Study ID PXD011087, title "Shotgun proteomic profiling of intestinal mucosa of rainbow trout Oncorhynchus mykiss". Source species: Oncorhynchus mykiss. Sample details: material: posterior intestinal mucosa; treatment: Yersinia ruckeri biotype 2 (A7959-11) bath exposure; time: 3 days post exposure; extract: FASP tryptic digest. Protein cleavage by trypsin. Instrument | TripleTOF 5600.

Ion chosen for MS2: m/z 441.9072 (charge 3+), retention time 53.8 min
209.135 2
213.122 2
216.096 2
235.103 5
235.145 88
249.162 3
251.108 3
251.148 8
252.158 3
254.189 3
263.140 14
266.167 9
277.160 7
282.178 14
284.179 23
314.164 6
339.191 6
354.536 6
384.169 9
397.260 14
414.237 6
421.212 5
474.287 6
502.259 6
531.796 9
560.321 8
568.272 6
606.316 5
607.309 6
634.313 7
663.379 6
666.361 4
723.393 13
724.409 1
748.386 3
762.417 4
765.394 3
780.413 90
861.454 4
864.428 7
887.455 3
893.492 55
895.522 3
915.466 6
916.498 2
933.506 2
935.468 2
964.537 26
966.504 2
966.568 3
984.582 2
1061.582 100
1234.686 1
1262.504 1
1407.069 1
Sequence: YVPAIGYYIHK - near certain
Modified residues: none | Precursor error: -1.9 ppm | Intensity explained: 68% | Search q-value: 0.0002 | Protein match: Probable serine carboxypeptidase CPVL (cpvl, A0A8C7LQ91) | Position in protein: 215-225 | Protein's organism: Oncorhynchus mykiss | Observed mass: 1322.700 Da | Order not fixed by the main ion series: Y1-V2, H10-K11
Peaks accounted for: 284.18 (y2) | 397.26 (y3) | 560.32 (y4) | 723.39 (y5) | 780.41 (y6) | 893.49 (y7) | 964.54 (y8) | 1061.58 (y9) | 354.54 (y9³⁺) | 263.14 (b2) | 235.15 (a2)